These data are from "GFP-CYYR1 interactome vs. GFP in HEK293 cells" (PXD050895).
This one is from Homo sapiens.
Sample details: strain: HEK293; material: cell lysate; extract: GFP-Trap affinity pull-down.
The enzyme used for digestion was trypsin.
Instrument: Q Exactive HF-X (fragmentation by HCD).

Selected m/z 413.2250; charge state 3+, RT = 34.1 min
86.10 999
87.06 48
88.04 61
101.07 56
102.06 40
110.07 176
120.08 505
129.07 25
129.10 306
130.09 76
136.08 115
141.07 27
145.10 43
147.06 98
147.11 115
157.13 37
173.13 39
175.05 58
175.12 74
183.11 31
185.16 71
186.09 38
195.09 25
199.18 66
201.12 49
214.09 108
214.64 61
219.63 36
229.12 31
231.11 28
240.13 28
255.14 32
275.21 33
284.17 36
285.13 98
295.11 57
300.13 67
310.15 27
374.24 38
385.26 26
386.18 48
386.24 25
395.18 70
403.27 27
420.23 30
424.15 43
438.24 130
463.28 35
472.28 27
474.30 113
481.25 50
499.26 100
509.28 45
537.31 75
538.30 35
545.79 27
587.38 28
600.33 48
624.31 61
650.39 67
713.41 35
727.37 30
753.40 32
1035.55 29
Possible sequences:
* FM[+15.9949]ELNLAQKK | 99%
Mods: oxidation on M2 | Precursor error: -0.4 ppm | Explained intensity: 51% | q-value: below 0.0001 | Protein: Prefoldin subunit 3 (VBP1, P61758) | Position in protein: 62-71 | Observed mass: 1236.653 Da | Residues whose order the peaks leave open: L4-N5
Fragment ions: 86.10 immonium L/I; 87.06 immonium N; 101.07 immonium Q; 102.06 immonium E; 120.08 immonium F; 129.10 y1-H2O; 130.09 y1-NH3; 147.11 y1; 231.11 b2-CH4SO; 275.21 y2; 295.11 b2; 386.24 y3-NH3; 403.27 y3; 424.15 b3; 463.28 y8-H2O++; 472.28 y8++; 474.30 y4; 545.79 y9++; 587.38 y5